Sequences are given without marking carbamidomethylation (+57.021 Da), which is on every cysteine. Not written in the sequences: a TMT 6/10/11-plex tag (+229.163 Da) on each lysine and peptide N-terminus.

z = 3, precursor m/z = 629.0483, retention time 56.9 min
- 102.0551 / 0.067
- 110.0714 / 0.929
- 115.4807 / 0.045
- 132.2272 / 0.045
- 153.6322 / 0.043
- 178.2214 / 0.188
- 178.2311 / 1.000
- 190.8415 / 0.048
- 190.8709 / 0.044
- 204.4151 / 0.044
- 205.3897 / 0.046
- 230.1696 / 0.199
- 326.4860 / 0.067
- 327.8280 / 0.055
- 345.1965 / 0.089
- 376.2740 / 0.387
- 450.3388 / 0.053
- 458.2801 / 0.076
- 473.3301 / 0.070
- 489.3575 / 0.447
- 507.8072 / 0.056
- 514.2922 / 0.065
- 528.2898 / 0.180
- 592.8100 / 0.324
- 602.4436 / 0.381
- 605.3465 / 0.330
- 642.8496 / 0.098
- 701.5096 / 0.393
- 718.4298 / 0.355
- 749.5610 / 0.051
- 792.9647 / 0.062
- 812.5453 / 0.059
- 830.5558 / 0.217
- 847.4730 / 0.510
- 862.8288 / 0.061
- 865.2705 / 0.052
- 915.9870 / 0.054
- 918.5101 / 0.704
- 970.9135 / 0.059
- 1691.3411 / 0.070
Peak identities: y1 at 376.2740 | y2 at 489.3575 | y3 at 602.4436 | y4 at 701.5096 | y5 at 830.5558 | b1 at 345.1965 | b2 at 458.2801 | b3 at 605.3465 | b4 at 718.4298 | b5 at 847.4730 | b6 at 918.5101 | b7 2+ at 528.2898 | b8 2+ at 592.8100 | y5-H2O at 812.5453 | imm. E at 102.0551 | imm. H at 110.0714 | whole tag at 230.1696
Peptide: DLFLEAHEVILK, very likely, 90%
Modified residues: only the fixed ones
Molecular formula: C83[13C]8H147N17[15N]2O23
Calculated mass: 1884.1126 Da
Precursor error: +5.5 ppm
Explained intensity: 70%
Cleavages seen: 11 of 11
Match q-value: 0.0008
Taxon: Rattus norvegicus
Order taken from the database: none

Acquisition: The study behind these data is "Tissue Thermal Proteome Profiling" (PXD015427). Sample organism: Rattus norvegicus. Cleavage enzyme: trypsin. Mass spectrometer: Q Exactive. Fragmentation method: HCD.